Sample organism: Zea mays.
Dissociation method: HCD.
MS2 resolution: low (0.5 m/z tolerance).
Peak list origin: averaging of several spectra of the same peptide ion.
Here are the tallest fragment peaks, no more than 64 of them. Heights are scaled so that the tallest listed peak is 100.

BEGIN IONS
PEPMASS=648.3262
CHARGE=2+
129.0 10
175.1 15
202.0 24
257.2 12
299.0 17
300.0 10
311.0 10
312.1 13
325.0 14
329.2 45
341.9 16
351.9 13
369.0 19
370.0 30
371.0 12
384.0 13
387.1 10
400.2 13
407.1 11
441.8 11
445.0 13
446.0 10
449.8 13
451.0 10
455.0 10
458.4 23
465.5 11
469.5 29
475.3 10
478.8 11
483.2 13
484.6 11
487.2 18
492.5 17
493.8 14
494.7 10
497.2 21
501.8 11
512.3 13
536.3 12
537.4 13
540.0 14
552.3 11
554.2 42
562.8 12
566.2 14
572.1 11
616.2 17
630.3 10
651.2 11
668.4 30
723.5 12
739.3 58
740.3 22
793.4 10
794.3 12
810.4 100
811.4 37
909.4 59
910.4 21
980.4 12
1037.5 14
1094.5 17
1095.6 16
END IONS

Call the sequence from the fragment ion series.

The precursor's neutral mass is 1294.638 Da, given m/z 648.3262 and charge 2+.

y ions: C-terminus first, starting mass water plus a proton (19.018):
y1 175.1: +156.1 = R
y3 329.2: +154.1 = possibly G + P (order not shown)
y4 400.2: +71.0 = A
y5 497.2: +97.0 = P
y6 554.2: +57.0 = G
y7 668.4: +114.2 = N
y8 739.3: +70.9 = A
y9 810.4: +71.1 = A
y10 909.4: +99.0 = V
y11 980.4: +71.0 = A
y12 1037.5: +57.1 = G
y13 1094.5: +57.0 = G
Gap from the last y ion to MH+: 201.1 = possibly N + S (order not shown)

From a start of one proton (1.007), the b ions read from the N-terminal end:
b2 202.0: +201.0 = possibly N + S (order not shown)
b? 387.1: +185.1 = possibly A + N, or G + K/Q (order not shown)

That gives [201.0]GGAVAANGPA[154.1]R; these steps do not settle the rest.

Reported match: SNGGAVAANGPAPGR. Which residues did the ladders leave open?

The gap of 201.0 is SN, calculated 201.075.
The gap of 154.1 is PG, calculated 154.074.
The whole peptide comes to 1294.638 Da, against 1294.638 measured.

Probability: 99%
Marked peaks: {"y1+": 175.1, "y3+": 329.2, "y4+": 400.2, "y5+": 497.2, "y6+": 554.2, "y7+": 668.4, "y8+": 739.3, "y9+": 810.4, "y10+": 909.4, "y11+": 980.4, "y12+": 1037.5, "y13+": 1094.5, "b2+": 202.0, "b5+": 387.1, "y3-NH3+": 312.1, "y7-NH3+": 651.2, "y9-NH3+": 793.4, "b4-NH3+": 299.0, "b5-NH3+ or y8++": 370.0, "y8+ isotope": 740.3, "y9+ isotope": 811.4, "y10+ isotope": 910.4}